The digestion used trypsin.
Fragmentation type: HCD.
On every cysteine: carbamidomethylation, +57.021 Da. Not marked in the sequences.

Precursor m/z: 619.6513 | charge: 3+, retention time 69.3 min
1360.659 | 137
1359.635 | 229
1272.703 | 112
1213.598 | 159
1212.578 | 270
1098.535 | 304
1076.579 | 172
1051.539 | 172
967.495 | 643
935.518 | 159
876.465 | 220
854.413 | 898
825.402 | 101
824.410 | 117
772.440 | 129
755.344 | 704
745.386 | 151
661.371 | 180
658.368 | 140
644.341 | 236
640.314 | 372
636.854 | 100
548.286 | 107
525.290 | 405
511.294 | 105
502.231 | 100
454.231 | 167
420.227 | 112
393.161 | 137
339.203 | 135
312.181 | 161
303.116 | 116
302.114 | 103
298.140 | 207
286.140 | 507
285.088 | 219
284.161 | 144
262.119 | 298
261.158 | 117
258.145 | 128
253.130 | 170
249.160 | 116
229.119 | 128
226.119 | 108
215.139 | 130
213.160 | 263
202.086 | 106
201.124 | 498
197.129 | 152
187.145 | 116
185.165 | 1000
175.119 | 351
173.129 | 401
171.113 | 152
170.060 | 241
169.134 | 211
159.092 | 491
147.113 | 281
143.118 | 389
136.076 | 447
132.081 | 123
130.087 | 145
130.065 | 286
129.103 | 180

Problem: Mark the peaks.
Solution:
y1 +R	175.119
y2 +H	312.181
y4 +NV	525.290
y5 +D	640.314
y6 +D	755.344
y7 +V	854.413
y8 +L	967.495
y9 +M	1098.535
y10 +N	1212.578
y11 +F	1359.635
b2 +IV	213.160
a2	185.165
internal DGI	286.140
internal FNM	393.161

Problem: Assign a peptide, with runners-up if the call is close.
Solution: IVDGIFNMLVDDNVHR
Match probability: 0.99

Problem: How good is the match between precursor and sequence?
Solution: The m/z calculates to 619.6490, so the error is +3.8 ppm.